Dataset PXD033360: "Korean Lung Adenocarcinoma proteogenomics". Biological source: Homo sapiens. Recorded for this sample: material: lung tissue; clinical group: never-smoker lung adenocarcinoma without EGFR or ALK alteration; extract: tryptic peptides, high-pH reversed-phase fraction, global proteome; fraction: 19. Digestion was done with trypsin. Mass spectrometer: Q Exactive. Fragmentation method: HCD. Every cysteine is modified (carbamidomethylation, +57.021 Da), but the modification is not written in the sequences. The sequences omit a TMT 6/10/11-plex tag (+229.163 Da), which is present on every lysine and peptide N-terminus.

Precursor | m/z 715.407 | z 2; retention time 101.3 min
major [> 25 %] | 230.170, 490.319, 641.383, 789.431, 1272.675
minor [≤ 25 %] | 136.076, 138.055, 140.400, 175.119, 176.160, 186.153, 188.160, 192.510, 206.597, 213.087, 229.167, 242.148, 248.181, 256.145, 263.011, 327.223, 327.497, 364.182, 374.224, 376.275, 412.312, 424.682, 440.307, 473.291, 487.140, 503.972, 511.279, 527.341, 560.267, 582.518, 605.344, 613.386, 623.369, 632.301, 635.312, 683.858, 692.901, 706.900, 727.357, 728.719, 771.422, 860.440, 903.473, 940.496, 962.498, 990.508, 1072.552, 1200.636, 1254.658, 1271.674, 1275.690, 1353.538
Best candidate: PISNPSDNK
Match probability: 0.99
Theoretical neutral mass: 1428.7978 Da
Matched intensity: 64%
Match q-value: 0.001
Precursor neutral mass: 1428.799 Da
Assigned peaks:
y1+ +K	376.275
y2+ +N	490.319
y3+ +D	605.344
y5+ +PS	789.431
y6+ +N	903.473
y7+ +S	990.508
b1+ +P	327.223
b2+ +I	440.307
b3+ +S	527.341
b4+ +N	641.383
b7+ +PSD	940.496
y2-NH3+	473.291
y5-H2O+	771.422
b4-H2O+	623.369
a2+	412.312
a4+	613.386
p-NH3++	706.900
tag ion	230.170